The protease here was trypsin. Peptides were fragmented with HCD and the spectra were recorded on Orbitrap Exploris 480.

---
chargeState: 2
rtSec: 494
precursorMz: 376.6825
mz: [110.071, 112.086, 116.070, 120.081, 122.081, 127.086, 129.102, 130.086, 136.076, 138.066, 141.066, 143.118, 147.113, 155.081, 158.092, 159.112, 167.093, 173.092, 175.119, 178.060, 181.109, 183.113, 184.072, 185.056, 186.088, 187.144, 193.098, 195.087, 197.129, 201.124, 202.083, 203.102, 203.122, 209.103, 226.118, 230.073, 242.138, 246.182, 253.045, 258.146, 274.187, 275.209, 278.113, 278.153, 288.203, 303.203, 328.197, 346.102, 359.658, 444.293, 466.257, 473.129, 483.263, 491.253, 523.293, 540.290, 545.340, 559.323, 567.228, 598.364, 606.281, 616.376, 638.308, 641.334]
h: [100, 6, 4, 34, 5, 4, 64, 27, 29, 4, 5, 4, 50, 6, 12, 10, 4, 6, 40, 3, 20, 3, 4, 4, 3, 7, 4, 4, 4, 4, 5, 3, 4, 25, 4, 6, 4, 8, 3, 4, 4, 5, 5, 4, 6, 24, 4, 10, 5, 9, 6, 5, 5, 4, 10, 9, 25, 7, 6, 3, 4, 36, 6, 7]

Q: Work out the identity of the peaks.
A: [(147.113, "y1 +K"), (246.182, "y2 +V"), (303.203, "y3 +G"), (466.257, "y4 +Y"), (523.293, "y5 +G"), (638.308, "y6 +D"), (230.073, "b2 +ND"), (129.102, "y1-H2O"), (130.086, "y1-NH3"), (202.083, "a2"), (278.113, "internal GYG"), (136.076, "Y immonium")]

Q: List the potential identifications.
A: NDGYGVK
Match confidence: almost certain

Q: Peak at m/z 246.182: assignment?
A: For m/z 246.182, the assignment is y2: the last 2 residues (VK), charge 1+.

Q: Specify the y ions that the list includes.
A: y1, y2, y3, y4, y5 and y6.